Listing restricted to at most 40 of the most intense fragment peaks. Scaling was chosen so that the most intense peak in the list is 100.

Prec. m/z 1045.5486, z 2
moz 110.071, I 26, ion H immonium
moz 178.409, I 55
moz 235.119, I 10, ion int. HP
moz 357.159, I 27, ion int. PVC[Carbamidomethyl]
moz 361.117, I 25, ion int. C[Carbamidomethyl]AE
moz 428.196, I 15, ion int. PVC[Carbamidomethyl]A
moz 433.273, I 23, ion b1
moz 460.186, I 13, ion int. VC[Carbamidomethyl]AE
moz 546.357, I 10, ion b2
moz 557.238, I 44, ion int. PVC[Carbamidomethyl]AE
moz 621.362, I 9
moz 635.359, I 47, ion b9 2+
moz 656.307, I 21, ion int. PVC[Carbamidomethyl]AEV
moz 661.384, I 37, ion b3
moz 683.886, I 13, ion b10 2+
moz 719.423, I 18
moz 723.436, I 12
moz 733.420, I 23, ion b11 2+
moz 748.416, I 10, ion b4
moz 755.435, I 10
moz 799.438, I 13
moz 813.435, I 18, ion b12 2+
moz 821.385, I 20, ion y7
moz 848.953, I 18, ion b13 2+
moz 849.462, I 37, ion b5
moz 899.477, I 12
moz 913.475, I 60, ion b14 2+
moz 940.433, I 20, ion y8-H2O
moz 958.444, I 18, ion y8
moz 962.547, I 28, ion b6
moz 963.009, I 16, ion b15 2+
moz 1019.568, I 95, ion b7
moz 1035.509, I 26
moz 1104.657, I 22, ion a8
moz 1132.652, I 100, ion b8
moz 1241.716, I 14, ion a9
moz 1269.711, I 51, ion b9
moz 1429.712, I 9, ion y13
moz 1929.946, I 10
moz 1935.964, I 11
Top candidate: [TMTpro]-QLDSTIGIHPVC[Carbamidomethyl]AEVF
Probability: 0.99
Mods: a TMTpro tag on the N-terminus and carbamidomethylation on C12
Precursor error: -0.6 ppm
Bonds covered: 15 of 15
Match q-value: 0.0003
Source protein: Thioredoxin reductase 1, cytoplasmic (TXNRD1, Q16881)
Position in protein: 614-629
Measured neutral mass: 2089.083 Da
Peptide ends: one end was not made by the enzyme
Residues the ladder does not order: none

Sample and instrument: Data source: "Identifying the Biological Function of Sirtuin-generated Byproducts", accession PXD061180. Biological source: Homo sapiens. The study asks whether O-acetyl-ADP-ribose, a byproduct of sirtuin deacetylation, and related metabolites bind proteins. HCT116 cell lysates were treated with water or each metabolite, heated over a temperature gradient, and the soluble proteome was quantified in one TMTpro multiplex using a proteome integral solubility (PISA) assay. The runs are basic reversed-phase fractions of that single multiplex. Sample details: strain: HCT116; material: cell lysate; extract: soluble fraction after 48-58 °C heat gradient; multiplexed treatments: water control, O-acetyl-ADP-ribose, ADP-ribose, nicotinamide, NAD, AMP (1 mM each). Protease used: trypsin. MS2 spectra: HCD, acquired on Orbitrap Fusion Lumos.